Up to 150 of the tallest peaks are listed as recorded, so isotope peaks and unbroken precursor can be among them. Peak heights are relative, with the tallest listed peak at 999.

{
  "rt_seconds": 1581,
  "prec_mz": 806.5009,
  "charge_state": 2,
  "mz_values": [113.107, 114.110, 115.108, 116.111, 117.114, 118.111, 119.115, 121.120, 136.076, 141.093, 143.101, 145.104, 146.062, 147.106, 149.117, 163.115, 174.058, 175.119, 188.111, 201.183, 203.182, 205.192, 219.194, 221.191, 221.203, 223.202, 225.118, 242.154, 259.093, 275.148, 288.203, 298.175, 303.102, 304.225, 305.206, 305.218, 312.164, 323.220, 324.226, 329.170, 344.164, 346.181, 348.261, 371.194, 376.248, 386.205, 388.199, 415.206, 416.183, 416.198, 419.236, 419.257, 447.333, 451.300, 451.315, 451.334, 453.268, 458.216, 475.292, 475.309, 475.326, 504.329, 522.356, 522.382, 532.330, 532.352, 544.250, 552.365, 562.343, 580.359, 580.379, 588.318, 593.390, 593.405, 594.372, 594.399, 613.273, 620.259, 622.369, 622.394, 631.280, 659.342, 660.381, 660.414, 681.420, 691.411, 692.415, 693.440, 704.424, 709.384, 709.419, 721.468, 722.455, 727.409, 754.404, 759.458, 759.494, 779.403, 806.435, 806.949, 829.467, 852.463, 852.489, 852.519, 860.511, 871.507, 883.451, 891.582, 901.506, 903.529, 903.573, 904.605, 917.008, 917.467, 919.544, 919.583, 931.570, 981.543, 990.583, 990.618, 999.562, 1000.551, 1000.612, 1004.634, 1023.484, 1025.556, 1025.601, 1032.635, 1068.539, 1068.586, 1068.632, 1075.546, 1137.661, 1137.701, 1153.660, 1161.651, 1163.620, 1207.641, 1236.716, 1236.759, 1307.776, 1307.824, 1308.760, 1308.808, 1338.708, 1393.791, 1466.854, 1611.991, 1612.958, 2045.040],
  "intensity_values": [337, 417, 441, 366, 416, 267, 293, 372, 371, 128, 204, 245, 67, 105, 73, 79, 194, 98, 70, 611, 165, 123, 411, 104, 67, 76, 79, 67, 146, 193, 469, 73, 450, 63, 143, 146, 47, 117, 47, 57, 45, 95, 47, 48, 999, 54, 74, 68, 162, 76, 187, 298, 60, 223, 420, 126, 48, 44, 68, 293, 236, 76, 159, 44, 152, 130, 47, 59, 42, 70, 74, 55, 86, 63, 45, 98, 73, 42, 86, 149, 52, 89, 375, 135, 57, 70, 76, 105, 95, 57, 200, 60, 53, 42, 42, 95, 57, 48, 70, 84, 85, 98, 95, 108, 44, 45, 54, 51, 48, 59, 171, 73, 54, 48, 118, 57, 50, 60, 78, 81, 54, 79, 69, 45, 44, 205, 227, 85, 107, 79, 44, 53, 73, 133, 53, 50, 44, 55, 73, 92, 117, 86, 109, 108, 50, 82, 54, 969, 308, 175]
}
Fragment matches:
m/z 451.315: y_1
m/z 580.359: y_2
m/z 693.440: y_3
m/z 903.573: y_5
m/z 990.618: y_6
m/z 1137.701: y_7
m/z 1236.759: y_8
m/z 376.248: b_1
m/z 475.326: b_2
m/z 622.394: b_3
m/z 709.419: b_4
m/z 919.544: b_6
m/z 1032.635: b_7
m/z 562.343: y_2-H2O
m/z 691.411: b_4-H2O
m/z 594.399: a_3
m/z 681.420: a_4
m/z 1611.991: precursor
m/z 113.107: reporter
m/z 114.110: reporter
m/z 115.108: reporter
m/z 116.111: reporter
m/z 117.114: reporter
m/z 118.111: reporter
m/z 119.115: reporter
m/z 121.120: reporter
Putative peptide: [iTRAQ8plex]-AVFSPLIEK[iTRAQ8plex]
Posterior probability: 99%
PTMs: an iTRAQ 8-plex tag on the N-terminus and an iTRAQ 8-plex tag on K9
Formula: C62[13C]14H126N16[15N]2O19
Precursor error: +1.0 ppm
Share of listed intensity explained: 34%
Measured neutral mass: 1610.987 Da

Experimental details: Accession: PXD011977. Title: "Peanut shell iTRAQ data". Biological source: Arachis hypogaea. Sample details: run type: fraction series; material: shell; extract: high-pH reversed-phase peptide fraction; itraq channels: mixed treatment conditions. The enzyme used for digestion was trypsin. Spectrometer: TripleTOF 5600.